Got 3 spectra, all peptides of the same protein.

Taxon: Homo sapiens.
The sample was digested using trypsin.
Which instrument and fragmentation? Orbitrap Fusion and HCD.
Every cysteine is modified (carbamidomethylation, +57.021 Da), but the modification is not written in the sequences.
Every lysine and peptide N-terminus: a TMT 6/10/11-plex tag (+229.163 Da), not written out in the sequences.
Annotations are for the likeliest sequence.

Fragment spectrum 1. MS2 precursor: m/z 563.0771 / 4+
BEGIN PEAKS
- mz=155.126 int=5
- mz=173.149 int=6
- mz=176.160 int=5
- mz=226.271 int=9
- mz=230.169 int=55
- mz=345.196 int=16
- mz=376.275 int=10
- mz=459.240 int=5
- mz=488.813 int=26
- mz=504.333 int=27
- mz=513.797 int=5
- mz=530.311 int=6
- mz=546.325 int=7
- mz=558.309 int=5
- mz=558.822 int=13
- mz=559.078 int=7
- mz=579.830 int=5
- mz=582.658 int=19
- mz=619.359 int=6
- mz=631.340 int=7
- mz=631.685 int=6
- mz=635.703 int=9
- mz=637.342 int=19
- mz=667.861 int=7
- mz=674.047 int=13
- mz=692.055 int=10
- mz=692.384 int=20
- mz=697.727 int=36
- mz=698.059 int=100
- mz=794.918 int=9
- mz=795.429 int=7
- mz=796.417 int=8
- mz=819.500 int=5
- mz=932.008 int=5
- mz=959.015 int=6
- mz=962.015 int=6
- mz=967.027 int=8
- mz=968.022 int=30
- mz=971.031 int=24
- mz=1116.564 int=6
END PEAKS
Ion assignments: 376.275 y1 +K, 504.333 y2 +Q, 619.359 y3 +D, 488.813 y4²⁺ +K, 546.325 y5²⁺ +D, 667.861 y7²⁺ +NE, 635.703 y10³⁺ +NVK, 345.196 b1 +D, 459.240 b2 +N, 558.309 b3 +V, 579.830 b6²⁺ +KNE, 637.342 b7²⁺ +D, 582.658 b9³⁺ +KD, 530.311 a3, 558.822 p-NH3⁴⁺, 230.169 tag ion
Match: DNVKNEDKDQK (firm)

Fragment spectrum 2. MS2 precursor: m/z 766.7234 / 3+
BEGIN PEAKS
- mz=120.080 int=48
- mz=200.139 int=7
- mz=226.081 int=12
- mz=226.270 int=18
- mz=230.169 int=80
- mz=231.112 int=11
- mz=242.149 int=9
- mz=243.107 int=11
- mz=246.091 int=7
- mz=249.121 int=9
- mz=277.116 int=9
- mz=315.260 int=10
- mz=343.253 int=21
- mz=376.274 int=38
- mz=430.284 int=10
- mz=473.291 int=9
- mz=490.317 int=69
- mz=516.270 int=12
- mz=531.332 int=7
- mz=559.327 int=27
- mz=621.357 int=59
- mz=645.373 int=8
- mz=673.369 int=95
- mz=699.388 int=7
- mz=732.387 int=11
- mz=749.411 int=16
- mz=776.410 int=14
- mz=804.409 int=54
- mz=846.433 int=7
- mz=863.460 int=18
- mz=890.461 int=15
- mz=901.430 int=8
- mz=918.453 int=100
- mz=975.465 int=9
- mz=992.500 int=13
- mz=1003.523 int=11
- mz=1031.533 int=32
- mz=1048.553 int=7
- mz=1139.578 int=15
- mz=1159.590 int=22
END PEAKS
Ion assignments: 376.274 y1 +K, 490.317 y2 +N, 621.357 y3 +M, 749.411 y4 +Q, 863.460 y5 +N, 992.500 y6 +E, 343.253 b1 +I, 430.284 b2 +S, 559.327 b3 +E, 673.369 b4 +N, 804.409 b5 +M, 918.453 b6 +N, 1031.533 b7 +L, 1159.590 b8 +Q, 473.291 y2-NH3, 732.387 y4-NH3, 846.433 y5-NH3, 975.465 y6-NH3, 901.430 b6-NH3, 315.260 a1, 531.332 a3, 645.373 a4, 776.410 a5, 890.461 a6, 242.149 int. LQ, 243.107 int. NQ, 246.091 int. NM, 249.121 int. FE-CO, 277.116 int. FE, 120.080 imm F, 230.169 tag ion
Match: ISENMNLQFENQMNK (firm)

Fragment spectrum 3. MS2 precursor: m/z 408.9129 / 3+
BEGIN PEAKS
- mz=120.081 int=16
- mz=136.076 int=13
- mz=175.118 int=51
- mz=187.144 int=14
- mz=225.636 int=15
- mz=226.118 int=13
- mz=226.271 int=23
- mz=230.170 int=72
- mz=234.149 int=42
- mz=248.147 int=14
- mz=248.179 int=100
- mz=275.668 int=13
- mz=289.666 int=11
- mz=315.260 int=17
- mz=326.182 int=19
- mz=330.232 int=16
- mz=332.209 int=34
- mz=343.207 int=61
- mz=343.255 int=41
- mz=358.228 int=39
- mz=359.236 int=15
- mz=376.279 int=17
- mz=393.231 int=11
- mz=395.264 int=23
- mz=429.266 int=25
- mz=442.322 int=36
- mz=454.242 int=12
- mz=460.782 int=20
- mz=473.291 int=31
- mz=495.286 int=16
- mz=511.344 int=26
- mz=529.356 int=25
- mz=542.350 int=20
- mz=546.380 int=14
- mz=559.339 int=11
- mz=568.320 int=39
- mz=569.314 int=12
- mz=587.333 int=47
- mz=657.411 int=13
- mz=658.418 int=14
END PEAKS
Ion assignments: 175.118 y1 +R, 343.207 y3 +PA, 568.320 y5 +PQ, 343.255 b1 +I, 442.322 b2 +V, 529.356 b3 +S, 657.411 b4 +Q, 326.182 y3-NH3, 454.242 y4-NH3, 511.344 b3-H2O, 315.260 a1, 230.170 tag ion
Match: IVSQPQPAR (firm)

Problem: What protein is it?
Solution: Cell division cycle and apoptosis regulator protein 1 (CCAR1, Q8IX12).

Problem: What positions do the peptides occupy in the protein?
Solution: IVSQPQPAR (285-293), ISENMNLQFENQMNK (1099-1113), DNVKNEDKDQK (1132-1142).

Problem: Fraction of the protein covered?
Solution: They cover 3% of the protein, 35 of its 1150 residues.